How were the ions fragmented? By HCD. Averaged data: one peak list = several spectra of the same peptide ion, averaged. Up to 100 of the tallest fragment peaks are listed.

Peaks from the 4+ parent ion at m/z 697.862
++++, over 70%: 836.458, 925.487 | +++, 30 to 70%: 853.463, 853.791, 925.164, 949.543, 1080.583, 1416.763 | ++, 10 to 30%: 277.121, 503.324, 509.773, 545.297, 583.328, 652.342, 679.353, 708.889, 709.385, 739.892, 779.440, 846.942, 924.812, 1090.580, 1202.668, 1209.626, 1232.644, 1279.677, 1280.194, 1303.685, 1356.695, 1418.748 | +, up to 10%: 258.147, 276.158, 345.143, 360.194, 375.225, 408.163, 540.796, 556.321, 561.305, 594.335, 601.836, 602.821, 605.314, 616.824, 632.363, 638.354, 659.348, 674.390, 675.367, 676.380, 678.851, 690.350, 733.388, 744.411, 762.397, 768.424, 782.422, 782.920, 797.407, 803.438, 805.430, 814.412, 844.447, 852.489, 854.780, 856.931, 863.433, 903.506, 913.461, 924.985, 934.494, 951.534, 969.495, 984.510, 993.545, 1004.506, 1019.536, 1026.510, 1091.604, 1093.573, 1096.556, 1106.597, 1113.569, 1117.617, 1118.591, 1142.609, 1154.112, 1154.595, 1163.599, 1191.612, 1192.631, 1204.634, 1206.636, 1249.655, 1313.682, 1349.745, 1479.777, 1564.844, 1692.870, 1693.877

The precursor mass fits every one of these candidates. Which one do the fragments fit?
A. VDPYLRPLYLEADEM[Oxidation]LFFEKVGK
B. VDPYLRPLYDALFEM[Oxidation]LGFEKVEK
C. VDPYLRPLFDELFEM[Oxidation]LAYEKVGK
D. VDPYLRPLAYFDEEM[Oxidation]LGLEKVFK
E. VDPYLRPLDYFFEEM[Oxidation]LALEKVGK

B - VDPYLRPLYDALFEM[Oxidation]LGFEKVEK.

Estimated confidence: secure, 99%
What each peak is: 258.147 is y2-H2O+ | 276.158 is y2+ | 375.225 is y3+ | 503.324 is y4+ | 616.824 is b10++ | 632.363 is y5+ | 652.342 is b11++ | 708.889 is b12++ | 709.385 is b12++ iso1 | 744.411 is b6+ | 779.440 is y6+ | 782.422 is b13++ | 782.920 is b13++ iso1 | 836.458 is y7+ | 846.942 is b14++ | 949.543 is y8+ | 1117.617 is b9+ | 1204.634 is a10+ | 1232.644 is b10+ | 1303.685 is b11+ | 1416.763 is b12+ | 1692.870 is b14+ | 1693.877 is b14+ iso1